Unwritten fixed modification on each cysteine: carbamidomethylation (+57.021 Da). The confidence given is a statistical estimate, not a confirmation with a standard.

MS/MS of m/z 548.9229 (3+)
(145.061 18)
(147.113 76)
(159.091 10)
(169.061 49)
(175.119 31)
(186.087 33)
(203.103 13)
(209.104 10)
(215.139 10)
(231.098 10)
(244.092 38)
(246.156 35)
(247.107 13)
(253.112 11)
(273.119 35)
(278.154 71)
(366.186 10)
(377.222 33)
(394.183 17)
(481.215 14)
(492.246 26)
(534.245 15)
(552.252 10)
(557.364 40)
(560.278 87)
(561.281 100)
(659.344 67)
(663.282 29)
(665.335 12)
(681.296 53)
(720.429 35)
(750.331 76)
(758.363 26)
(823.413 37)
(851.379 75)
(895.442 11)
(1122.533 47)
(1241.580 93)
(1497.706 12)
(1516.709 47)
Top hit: [+42.0106]-SGGAAHSALTEEDVMK, very high, 99%
Mods: acetylation on the N-terminus
Molecular formula: C67H109N19O27S
Error: +0.5 ppm
Matched intensity: 55%
Bonds covered: 10 of 15
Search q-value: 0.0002
Species: Caenorhabditis elegans
Observed mass: 1643.747 Da
Residues whose order the peaks leave open: A4-H6, S7-A8
Assigned peaks:
- 1241.580: y11-H2O+
- 750.331: y6+
- 147.113: y1+
- 851.379: y7+
- 278.154: y2+
- 681.296: b8+
- 169.061: b2-H2O+
- 1122.533: y10+
- 244.092: b3+
- 377.222: y3+
- 186.087: internal GGA
- 663.282: b8-H2O+
- 758.363: y15++
- 492.246: y4+
- 203.103: internal TE-CO
- 1497.706: y15-H2O+
- 253.112: b6-H2O++
- 215.139: internal LT
- 231.098: internal TE
- 209.104: internal AH

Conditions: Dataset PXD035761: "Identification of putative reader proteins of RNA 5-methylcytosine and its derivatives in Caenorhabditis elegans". Organism of origin: Caenorhabditis elegans. Conditions of this sample: material: whole worm lysate, RNA bait pulldown; time: gravid adult; medium: NGM plates with E. coli HB101. The enzyme used for digestion was trypsin. What were the spectra measured on? Q Exactive. Where isotope peaks gave a fragment's charge, it was converted to its singly charged m/z.